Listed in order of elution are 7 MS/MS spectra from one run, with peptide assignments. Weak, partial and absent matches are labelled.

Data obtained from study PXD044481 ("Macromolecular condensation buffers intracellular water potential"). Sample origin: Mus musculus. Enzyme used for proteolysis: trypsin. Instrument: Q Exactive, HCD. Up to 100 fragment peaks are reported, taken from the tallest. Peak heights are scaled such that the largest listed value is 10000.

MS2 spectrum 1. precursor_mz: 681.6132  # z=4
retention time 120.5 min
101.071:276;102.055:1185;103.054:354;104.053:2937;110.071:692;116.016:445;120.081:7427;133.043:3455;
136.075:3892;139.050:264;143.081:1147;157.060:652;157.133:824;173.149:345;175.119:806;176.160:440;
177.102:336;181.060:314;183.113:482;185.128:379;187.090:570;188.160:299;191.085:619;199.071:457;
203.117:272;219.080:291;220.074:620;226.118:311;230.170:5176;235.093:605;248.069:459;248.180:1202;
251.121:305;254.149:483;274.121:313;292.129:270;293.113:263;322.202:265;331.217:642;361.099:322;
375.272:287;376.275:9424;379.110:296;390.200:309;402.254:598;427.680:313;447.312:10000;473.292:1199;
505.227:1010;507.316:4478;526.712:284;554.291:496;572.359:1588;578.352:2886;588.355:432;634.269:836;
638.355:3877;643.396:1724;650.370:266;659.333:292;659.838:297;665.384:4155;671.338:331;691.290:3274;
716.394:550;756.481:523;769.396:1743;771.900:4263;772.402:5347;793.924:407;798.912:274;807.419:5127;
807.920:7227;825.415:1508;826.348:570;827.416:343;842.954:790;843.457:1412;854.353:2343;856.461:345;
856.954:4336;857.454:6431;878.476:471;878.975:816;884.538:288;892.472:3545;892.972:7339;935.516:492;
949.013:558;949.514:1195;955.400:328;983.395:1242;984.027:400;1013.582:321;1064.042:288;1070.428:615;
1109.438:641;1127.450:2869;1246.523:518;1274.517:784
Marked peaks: {"y1 +K[+229.1629]": 376.275, "y2 +A": 447.312, "y3 +M": 578.352, "y4 +S": 665.384, "y5 +C[+57.0215]": 825.415, "b1 +[+229.1629]-T": 331.217, "b2 +A": 402.254, "b3 +A": 473.292, "b4 +V": 572.359, "b5 +A": 643.396, "b6 +L": 756.481, "b7 +Q": 884.538, "b8 +E": 1013.582, "b12²⁺": 771.900, "b13²⁺ +A": 807.419, "b14²⁺ +V": 856.954, "b15²⁺ +A": 892.472, "b16²⁺ +L": 949.013, "b13-NH3²⁺": 798.912, "int(C[+57.0215]SM-H2O)": 361.099, "int(C[+57.0215]SM)": 379.110, "immonium Q": 101.071, "immonium E": 102.055, "immonium M": 104.053, "immonium C(cam)": 133.043, "intact tag": 230.170, "b12²⁺+i": 772.402, "b13²⁺+i": 807.920, "b14²⁺+i": 857.454, "b15²⁺+i": 892.972, "b16²⁺+i": 949.514}
Top candidate: [+229.1629]-TAAVALQEEREDAVALC[+57.0215]SMAK[+229.1629] with an M+2 precursor
Confidence in the match: 0.99

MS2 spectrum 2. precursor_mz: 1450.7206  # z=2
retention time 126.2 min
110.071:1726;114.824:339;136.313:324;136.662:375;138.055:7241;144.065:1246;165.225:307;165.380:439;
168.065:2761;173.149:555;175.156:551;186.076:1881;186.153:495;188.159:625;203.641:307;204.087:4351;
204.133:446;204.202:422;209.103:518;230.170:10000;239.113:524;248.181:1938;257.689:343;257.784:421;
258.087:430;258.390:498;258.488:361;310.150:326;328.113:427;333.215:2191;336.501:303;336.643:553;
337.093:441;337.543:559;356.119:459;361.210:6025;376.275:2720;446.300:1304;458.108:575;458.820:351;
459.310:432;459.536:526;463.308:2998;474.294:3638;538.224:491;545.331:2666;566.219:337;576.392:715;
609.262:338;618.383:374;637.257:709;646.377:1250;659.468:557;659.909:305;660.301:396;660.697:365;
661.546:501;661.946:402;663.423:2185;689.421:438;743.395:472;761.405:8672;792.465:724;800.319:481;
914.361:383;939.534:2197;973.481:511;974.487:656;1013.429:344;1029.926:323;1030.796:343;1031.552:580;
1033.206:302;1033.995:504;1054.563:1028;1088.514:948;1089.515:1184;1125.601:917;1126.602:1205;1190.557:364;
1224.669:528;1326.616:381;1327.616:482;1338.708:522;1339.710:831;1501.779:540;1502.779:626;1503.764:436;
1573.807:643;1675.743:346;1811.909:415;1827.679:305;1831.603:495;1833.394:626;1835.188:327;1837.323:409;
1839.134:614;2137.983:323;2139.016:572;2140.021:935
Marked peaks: {"y1 +K[+229.1629]": 376.275, "y2 +S": 463.308, "y3 +L": 576.392, "y4 +S": 663.423, "y5 +E": 792.465, "y6 +F": 939.534, "y7 +D": 1054.563, "y8 +A": 1125.601, "y9 +V": 1224.669, "y12 +AYN[+0.9840]": 1573.807, "y14 +TH": 1811.909, "y17 +PDD": 2139.016, "b1 +[+229.1629]-M": 361.210, "b2 +I": 474.294, "b3 +A": 545.331, "b4 +T": 646.377, "b5 +D": 761.405, "b7 +PD": 973.481, "b8 +D": 1088.514, "b10 +TH": 1326.616, "b13 +AYN[+0.9840]": 1675.743, "b5-H2O": 743.395, "a1": 333.215, "a2": 446.300, "a4": 618.383, "int(HA)": 209.103, "int(TH)": 239.113, "int(THA)": 310.150, "int(DPD)": 328.113, "int(PDDTH)": 566.219, "int(PDDTHA)": 637.257, "immonium H": 110.071, "intact tag": 230.170, "b7+i": 974.487, "b8+i": 1089.515, "y8+i": 1126.602, "b10+i": 1327.616, "y17+i": 2140.021}
Top candidate: [+229.1629]-MIATDPDDTHAYN[+0.9840]VADFESLSK[+229.1629] with an M+1 precursor
Confidence in the match: 0.75
Lower-ranked matches: [+229.1629]-MIATDPDDTHAYNVADFESLSK[+229.1629] with an M+2 precursor (0.15)
Deamidation and a 13C precursor both add about 1 Da.

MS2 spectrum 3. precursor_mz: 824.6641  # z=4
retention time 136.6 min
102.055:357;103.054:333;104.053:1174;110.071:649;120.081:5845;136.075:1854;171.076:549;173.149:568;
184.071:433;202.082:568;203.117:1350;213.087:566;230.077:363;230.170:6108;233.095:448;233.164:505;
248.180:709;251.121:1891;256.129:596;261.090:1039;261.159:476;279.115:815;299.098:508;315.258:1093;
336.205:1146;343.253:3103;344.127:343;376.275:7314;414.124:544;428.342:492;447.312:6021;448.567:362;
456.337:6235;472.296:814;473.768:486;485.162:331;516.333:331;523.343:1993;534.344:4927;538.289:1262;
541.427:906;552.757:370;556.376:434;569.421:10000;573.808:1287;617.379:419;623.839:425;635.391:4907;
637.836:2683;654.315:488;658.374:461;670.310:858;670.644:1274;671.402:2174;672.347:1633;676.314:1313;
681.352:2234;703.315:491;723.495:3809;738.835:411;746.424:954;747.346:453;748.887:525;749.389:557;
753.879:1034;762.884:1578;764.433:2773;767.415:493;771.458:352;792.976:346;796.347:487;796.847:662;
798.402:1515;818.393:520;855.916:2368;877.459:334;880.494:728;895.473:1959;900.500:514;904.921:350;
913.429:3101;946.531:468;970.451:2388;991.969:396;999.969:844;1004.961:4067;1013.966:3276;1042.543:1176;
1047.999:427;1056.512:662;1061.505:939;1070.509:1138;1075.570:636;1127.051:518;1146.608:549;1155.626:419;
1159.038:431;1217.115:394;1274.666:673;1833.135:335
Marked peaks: {"y1 +K[+229.1629]": 376.275, "y2 +A": 447.312, "y3 +S": 534.344, "y4 +T": 635.391, "y5 +E": 764.433, "y6 +M": 895.473, "y7 +F": 1042.543, "y8 +L": 1155.626, "b3 +[+229.1629]-RAV": 556.376, "b4 +D": 671.402, "b4²⁺": 336.205, "b6 +FQ": 946.531, "b6²⁺": 473.768, "b7 +E": 1075.570, "b7²⁺": 538.289, "b8 +A": 1146.608, "b8²⁺": 573.808, "b9 +Q": 1274.666, "b9²⁺": 637.836, "b10²⁺ +S": 681.352, "b11²⁺ +Y": 762.884, "b12²⁺ +A": 798.402, "b13²⁺ +D": 855.916, "b14²⁺ +D": 913.429, "b15²⁺ +N": 970.451, "b16²⁺ +S": 1013.966, "b17²⁺ +L": 1070.509, "b18²⁺ +L": 1127.051, "y3-H2O": 516.333, "y4-H2O": 617.379, "y5-H2O": 746.424, "y6-H2O": 877.459, "b10-H2O²⁺": 672.347, "b11-H2O²⁺": 753.879, "b14-NH3²⁺": 904.921, "b16-H2O²⁺": 1004.961, "b17-H2O²⁺": 1061.505, "int(NS-H2O)": 184.071, "int(NS)": 202.082, "int(DN)": 230.077, "int(ME-CO)": 233.095, "int(LF-CO)": 233.164, "int(FM-CO)": 251.121, "int(ME)": 261.090, "int(LF)": 261.159, "int(FM)": 279.115, "immonium E": 102.055, "immonium M": 104.053, "immonium F": 120.081, "immonium Y": 136.075, "intact tag": 230.170}
Top candidate: [+229.1629]-RAVDFQEAQSYADDNSLLFMETSAK[+229.1629] with an M+1 precursor
Confidence in the match: 0.99

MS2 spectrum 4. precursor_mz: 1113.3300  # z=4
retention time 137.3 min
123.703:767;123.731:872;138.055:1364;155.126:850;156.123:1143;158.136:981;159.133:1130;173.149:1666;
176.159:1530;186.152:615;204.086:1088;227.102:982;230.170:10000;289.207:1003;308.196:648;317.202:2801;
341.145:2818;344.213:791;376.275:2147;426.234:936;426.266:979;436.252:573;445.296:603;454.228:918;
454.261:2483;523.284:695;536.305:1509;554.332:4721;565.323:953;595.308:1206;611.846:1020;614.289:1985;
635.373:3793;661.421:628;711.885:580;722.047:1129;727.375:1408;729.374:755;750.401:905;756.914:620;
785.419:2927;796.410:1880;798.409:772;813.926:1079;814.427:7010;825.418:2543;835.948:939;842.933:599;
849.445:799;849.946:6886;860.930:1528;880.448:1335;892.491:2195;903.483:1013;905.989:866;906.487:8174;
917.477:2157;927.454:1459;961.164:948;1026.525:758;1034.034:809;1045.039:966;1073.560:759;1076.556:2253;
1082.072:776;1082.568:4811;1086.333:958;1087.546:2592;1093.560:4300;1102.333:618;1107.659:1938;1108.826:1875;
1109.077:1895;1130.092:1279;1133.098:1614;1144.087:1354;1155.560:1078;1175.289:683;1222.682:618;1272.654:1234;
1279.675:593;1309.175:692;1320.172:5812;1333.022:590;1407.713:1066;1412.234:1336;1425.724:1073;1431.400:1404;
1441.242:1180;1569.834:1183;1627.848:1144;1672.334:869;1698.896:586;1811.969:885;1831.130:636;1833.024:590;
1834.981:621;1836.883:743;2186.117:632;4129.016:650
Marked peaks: {"y1 +K[+229.1629]": 376.275, "y2 +C[+57.0215]": 536.305, "y3 +V": 635.373, "y4 +D": 750.401, "y5 +K[+229.1629]": 1107.659, "y5²⁺": 554.332, "y6 +D": 1222.682, "y6²⁺": 611.846, "y8²⁺ +AE": 711.885, "y9 +F": 1569.834, "y9²⁺": 785.419, "y10²⁺ +D": 842.933, "y14²⁺": 1034.034, "y15²⁺ +P": 1082.568, "y15³⁺": 722.047, "y19²⁺": 1320.172, "y19³⁺": 880.448, "y21²⁺ +AI": 1412.234, "y25³⁺": 1175.289, "y28³⁺ +IAE": 1279.675, "y29³⁺ +C[+57.0215]": 1333.022, "b1 +[+229.1629]-S": 317.202, "b2 +H": 454.261, "b3 +C[+57.0215]": 614.289, "b4 +I": 727.375, "b5 +A": 798.409, "b6 +E": 927.454, "b7 +V": 1026.525, "b8 +E": 1155.560, "b9²⁺ +K[+229.1629]": 756.914, "b10 +D": 1627.848, "b10²⁺": 814.427, "b11 +A": 1698.896, "b11²⁺": 849.946, "b12 +I": 1811.969, "b12²⁺": 906.487, "b15²⁺ +PE[+21.9819]N": 1087.546, "b16²⁺ +L": 1144.087, "b22²⁺": 1441.242, "b22³⁺": 961.164, "b26²⁺": 1672.334, "b28³⁺ +K[+229.1629]D": 1272.654, "y15-H2O²⁺": 1073.560, "b2-H2O": 436.252, "a1": 289.207, "a2": 426.266, "precursor-H2O⁴⁺": 1108.826, "precursor-NH3⁴⁺": 1109.077, "int(LPP)": 308.196, "int(PPLTAD)": 595.308, "intact tag": 230.170}
Top candidate: [+229.1629]-SHC[+57.0215]IAEVEK[+229.1629]DAIPENLPPLTADFAEDK[+229.1629]DVC[+57.0215]K[+229.1629] and a sodium ion in place of a proton (+21.982 Da), position not fixed by the fragments
Confidence in the match: 0.90

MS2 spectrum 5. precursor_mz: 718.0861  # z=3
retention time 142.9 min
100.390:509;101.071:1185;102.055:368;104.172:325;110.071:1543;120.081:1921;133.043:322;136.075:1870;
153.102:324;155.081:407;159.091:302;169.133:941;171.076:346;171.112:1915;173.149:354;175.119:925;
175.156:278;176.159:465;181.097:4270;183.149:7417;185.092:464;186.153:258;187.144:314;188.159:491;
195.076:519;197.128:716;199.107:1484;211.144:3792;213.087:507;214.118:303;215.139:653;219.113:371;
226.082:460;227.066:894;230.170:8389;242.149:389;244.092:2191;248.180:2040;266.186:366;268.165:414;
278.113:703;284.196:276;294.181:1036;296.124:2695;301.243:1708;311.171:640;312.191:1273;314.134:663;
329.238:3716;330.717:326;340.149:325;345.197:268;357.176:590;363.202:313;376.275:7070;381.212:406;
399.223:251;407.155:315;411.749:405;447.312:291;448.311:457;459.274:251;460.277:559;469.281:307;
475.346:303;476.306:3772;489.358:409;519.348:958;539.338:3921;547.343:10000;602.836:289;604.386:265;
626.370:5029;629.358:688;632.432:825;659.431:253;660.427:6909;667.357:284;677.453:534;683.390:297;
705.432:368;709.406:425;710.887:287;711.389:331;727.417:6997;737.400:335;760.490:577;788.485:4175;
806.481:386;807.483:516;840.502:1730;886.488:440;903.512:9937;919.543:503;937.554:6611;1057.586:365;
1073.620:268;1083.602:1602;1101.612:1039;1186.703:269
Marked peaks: {"y1 +K[+229.1629]": 376.275, "y2 +Y": 539.338, "y3 +S": 626.370, "y4 +T": 727.417, "y5 +L": 840.502, "y6 +P": 937.554, "y6²⁺": 469.281, "b1 +[+229.1629]-V": 329.238, "b2 +F": 476.306, "b3 +A": 547.343, "b4 +I": 660.427, "b5 +Q": 788.485, "b6 +D": 903.512, "b8 +PT": 1101.612, "y4-H2O": 709.406, "y5-H2O²⁺": 411.749, "y6-H2O": 919.543, "y6-H2O²⁺": 460.277, "b6-NH3": 886.488, "b8-H2O": 1083.602, "a1": 301.243, "a2": 448.311, "a3": 519.348, "a4": 632.432, "a5": 760.490, "a8": 1073.620, "int(PT-CO)": 171.112, "int(PT-H2O)": 181.097, "int(LP-CO)": 183.149, "int(DP-CO)": 185.092, "int(TL-CO)": 187.144, "int(TL-H2O)": 197.128, "int(PT)": 199.107, "int(LP)": 211.144, "int(DP)": 213.087, "int(TL)": 215.139, "int(FA)": 219.113, "int(IQ)": 242.149, "int(QD)": 244.092, "int(PTL-H2O)": 294.181, "int(DPT-H2O)": 296.124, "int(PTL)": 312.191, "int(DPT)": 314.134, "int(IQD)": 357.176, "int(PLTS)": 399.223, "immonium Q": 101.071, "immonium F": 120.081, "immonium Y": 136.075, "intact tag": 230.170}
Top candidate: [+229.1629]-VFAIQDPTLPLTSYK[+229.1629] with an M+1 precursor
Confidence in the match: 0.99

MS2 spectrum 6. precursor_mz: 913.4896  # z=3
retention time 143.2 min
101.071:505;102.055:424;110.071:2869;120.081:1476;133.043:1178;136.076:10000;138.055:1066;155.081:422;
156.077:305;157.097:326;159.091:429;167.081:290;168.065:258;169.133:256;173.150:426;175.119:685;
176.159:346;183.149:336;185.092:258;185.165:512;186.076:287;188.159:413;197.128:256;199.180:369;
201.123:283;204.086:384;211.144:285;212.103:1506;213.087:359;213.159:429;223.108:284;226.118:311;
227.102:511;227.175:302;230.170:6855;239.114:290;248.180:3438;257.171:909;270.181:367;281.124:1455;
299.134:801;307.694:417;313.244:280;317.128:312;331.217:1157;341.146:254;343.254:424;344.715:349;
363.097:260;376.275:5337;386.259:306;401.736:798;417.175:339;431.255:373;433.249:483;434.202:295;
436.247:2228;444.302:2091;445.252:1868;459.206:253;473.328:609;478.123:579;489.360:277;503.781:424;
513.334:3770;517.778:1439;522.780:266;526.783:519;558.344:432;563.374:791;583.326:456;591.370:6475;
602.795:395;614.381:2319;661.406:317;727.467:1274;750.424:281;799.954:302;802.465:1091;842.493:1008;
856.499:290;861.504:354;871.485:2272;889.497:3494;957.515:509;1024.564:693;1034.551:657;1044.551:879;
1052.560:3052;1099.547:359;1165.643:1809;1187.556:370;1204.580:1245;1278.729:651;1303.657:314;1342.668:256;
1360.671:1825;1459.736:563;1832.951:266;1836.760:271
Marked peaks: {"y1 +K[+229.1629]": 376.275, "y2 +H": 513.334, "y2²⁺": 257.171, "y3 +T": 614.381, "y3²⁺": 307.694, "y4 +L": 727.467, "y5 +D": 842.493, "y6 +D": 957.515, "y7 +S": 1044.551, "y7²⁺": 522.780, "y8 +C[+57.0215]": 1204.580, "y8²⁺": 602.795, "y9 +V": 1303.657, "y10 +G": 1360.671, "y11 +V": 1459.736, "b1 +[+229.1629]-T": 331.217, "b2 +L": 444.302, "b3 +F": 591.370, "b5 +PN": 802.465, "b6 +S": 889.497, "b7 +Y": 1052.560, "b8 +L": 1165.643, "b9 +L": 1278.729, "y8-NH3": 1187.556, "y10-H2O": 1342.668, "b6-H2O": 871.485, "b7-H2O": 1034.551, "a3": 563.374, "a6": 861.504, "a7": 1024.564, "int(VG)": 157.097, "int(LV-CO)": 185.165, "int(LL-CO)": 199.180, "int(PN)": 212.103, "int(LV)": 213.159, "int(LL)": 227.175, "int(TH)": 239.114, "int(LVG)": 270.181, "int(PNS-H2O)": 281.124, "int(PNS)": 299.134, "int(GVC[+57.0215])": 317.128, "int(C[+57.0215]SD)": 363.097, "int(C[+57.0215]SDD)": 478.123, "immonium H": 110.071, "immonium F": 120.081, "immonium C(cam)": 133.043, "immonium Y": 136.076, "intact tag": 230.170}
Top candidate: [+229.1629]-TLFPNSYLLVGVC[+57.0215]SDDLTHK[+229.1629] with an M+1 precursor
Confidence in the match: 0.99

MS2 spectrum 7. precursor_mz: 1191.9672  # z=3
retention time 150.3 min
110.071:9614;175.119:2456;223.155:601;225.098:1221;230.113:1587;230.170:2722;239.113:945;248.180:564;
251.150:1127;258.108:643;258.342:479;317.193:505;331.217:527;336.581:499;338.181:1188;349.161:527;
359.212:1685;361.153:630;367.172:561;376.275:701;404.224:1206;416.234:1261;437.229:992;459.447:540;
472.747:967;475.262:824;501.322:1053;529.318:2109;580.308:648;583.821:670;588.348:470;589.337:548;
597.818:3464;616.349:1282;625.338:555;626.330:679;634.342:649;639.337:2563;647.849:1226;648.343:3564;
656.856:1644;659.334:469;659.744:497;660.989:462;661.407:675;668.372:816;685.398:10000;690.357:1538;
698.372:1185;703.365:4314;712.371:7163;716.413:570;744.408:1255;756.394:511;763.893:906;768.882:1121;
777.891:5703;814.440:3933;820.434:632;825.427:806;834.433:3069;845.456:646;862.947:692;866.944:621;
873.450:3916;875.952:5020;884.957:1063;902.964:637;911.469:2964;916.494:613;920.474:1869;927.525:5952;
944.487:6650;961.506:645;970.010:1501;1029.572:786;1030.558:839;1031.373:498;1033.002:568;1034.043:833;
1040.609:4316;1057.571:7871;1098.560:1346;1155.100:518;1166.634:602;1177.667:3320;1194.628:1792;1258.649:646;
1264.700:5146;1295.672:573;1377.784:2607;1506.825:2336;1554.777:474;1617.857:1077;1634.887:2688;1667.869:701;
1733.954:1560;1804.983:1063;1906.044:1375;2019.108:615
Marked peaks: {"y1 +R": 175.119, "y3 +AA": 317.193, "y4 +S": 404.224, "y5 +A": 475.262, "y6 +L": 588.348, "y7 +P": 685.398, "y8 +E": 814.440, "y9 +I": 927.525, "y10 +L": 1040.609, "y11 +H": 1177.667, "y11²⁺": 589.337, "y12 +S": 1264.700, "y13 +I": 1377.784, "y14 +E": 1506.825, "y15 +Q": 1634.887, "y16 +V": 1733.954, "y17 +A": 1804.983, "y18 +T": 1906.044, "y19 +L": 2019.108, "b1 +[+229.1629]-E": 359.212, "b2 +G": 416.234, "b3 +I": 529.318, "b4 +S": 616.349, "b5 +Q": 744.408, "b6 +E": 873.450, "b7 +A": 944.487, "b8 +L": 1057.571, "b9 +H": 1194.628, "b9²⁺": 597.818, "b10 +T": 1295.672, "b10²⁺": 648.343, "b11²⁺ +Q": 712.371, "b12 +M": 1554.777, "b12²⁺": 777.891, "b13 +L": 1667.869, "b13²⁺": 834.433, "b14²⁺ +T": 884.957, "b15²⁺ +A": 920.474, "b16²⁺ +V": 970.010, "b17²⁺ +Q": 1034.043, "b18²⁺ +E": 1098.560, "b19²⁺ +I": 1155.100, "y7-NH3": 668.372, "y15-NH3": 1617.857, "b10-H2O²⁺": 639.337, "b11-H2O²⁺": 703.365, "b12-H2O²⁺": 768.882, "b13-H2O²⁺": 825.427, "b14-H2O²⁺": 875.952, "b15-H2O²⁺": 911.469, "b16-NH3²⁺": 961.506, "a1": 331.217, "a3": 501.322, "a5": 716.413, "a6": 845.456, "a7": 916.494, "a8": 1029.572, "a9": 1166.634, "int(LH-CO)": 223.155, "int(SH)": 225.098, "int(TQ)": 230.113, "int(HT)": 239.113, "int(LH)": 251.150, "int(QE)": 258.108, "int(ISH)": 338.181, "int(HTQ-H2O)": 349.161, "int(TQM)": 361.153, "int(HTQ)": 367.172, "immonium H": 110.071, "intact tag": 230.170}
Top candidate: [+229.1629]-EGISQEALHTQMLTAVQEISHLIEPLASAAR with an M+1 precursor
Confidence in the match: 0.99